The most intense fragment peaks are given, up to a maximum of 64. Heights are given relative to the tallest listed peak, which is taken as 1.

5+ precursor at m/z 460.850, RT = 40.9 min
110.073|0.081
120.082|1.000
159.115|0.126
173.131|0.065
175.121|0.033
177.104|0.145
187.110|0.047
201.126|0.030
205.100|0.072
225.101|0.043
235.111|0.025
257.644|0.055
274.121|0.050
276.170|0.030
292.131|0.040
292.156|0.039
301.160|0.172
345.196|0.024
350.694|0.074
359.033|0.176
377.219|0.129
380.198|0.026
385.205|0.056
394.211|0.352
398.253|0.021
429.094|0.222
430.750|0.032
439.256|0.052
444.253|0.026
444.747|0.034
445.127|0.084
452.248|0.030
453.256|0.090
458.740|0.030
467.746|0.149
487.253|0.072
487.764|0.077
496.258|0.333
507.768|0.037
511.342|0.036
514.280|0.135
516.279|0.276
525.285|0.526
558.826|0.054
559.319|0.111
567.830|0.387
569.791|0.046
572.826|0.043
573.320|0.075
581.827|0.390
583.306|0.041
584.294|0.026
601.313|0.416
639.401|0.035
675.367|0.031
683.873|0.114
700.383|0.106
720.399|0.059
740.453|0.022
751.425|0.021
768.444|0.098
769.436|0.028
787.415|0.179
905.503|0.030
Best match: KRLLQEHSGIFGFSVSHTTR
Probability: 99%
Molecular formula: C102H162N32O29 | Bond coverage: 10 of 19 | Protein match: Guanylate kinase (GUK1, Q16774) | Position in protein: 22-41 | Protein's organism: Homo sapiens | Measured neutral mass: 2299.214 Da
Marked peaks: 110.07 = immonium H | 120.08 = immonium F | 159.12 = internal-SV-CO | 175.12 = y1 | 177.10 = internal-FG-CO | 187.11 = internal-SV | 205.10 = internal-FG | 225.10 = internal-HS | 235.11 = internal-FS | 257.64 = y4++ | 274.12 = internal-GFS-H2O | 276.17 = y2 | 292.13 = internal-GFS | 292.16 = y5-H2O++ | 301.16 = y5++ | 350.69 = y6++ | 377.22 = y3 | 380.20 = y10+++ | 385.21 = y7-H2O++ | 394.21 = y7++ | 458.74 = y8-H2O++ | 467.75 = y8++ | 487.25 = y9-H2O++ | 496.26 = y9++ | 511.34 = internal-RLLQ | 514.28 = y4 | 569.79 = y10++ | 583.31 = y5-H2O | 601.31 = y5 | 700.38 = y6 | 787.42 = y7

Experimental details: Source organism: Homo sapiens. Which fragmentation method? HCD.